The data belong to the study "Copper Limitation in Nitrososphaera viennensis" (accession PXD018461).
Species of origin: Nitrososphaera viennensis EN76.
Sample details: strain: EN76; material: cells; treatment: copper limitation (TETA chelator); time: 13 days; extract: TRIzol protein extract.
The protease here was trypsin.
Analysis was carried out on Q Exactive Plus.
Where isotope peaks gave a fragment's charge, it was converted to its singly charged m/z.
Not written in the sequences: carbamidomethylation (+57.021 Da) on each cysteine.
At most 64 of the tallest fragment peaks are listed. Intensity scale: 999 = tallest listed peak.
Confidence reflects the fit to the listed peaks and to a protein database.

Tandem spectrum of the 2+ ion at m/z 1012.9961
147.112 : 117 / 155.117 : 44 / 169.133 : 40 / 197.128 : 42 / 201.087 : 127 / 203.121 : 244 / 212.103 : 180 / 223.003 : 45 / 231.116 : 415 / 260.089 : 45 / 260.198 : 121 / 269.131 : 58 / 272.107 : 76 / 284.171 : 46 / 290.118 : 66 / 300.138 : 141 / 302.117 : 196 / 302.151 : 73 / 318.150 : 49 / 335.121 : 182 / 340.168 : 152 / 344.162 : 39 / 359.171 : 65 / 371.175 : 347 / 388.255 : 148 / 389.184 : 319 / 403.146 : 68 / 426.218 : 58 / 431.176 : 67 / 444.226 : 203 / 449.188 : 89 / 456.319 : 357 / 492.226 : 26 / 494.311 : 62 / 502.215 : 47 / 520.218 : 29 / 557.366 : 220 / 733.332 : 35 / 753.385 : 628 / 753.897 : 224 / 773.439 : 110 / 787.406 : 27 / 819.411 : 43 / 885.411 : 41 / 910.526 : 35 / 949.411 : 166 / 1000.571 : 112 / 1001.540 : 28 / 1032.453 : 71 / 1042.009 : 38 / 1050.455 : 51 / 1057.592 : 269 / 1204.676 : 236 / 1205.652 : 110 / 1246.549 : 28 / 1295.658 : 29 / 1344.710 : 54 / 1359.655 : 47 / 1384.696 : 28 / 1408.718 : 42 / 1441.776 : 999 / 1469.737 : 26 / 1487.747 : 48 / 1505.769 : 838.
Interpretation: VMASMPGM(+15.99)FGGGLTDTPVIK (prob. 99%)
Molecular formula: C88H145N21O27S3; Precursor mass error: -0.2 ppm; Explained intensity: 68%; Cleavages seen: 13 of 19; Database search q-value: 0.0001; Source protein: Arcadin 1 domain-containing protein (NVIE_006480, A0A060HNT5); Residues: 59-78; Taxon: Nitrososphaera viennensis; Measured neutral mass: 2023.978 Da
Marked peaks:
147.112 → y1
169.133 → PV-CO internal
197.128 → PV internal
203.121 → a2
231.116 → b2
260.198 → y2
272.107 → MAS-H2O internal
290.118 → MAS internal
302.117 → PGM(+15.99) internal
302.151 → b3
371.175 → b4-H2O
389.184 → b4
449.188 → PGM(+15.99)F internal
456.319 → y4
502.215 → b5-H2O
520.218 → b5
557.366 → y5
753.385 → y15^2
773.439 → y7
1000.571 → y10
1057.592 → y11
1204.676 → y12
1344.710 → y14-CH4SO
1408.718 → y14
1441.776 → y15-CH4SO
1487.747 → y15-H2O
1505.769 → y15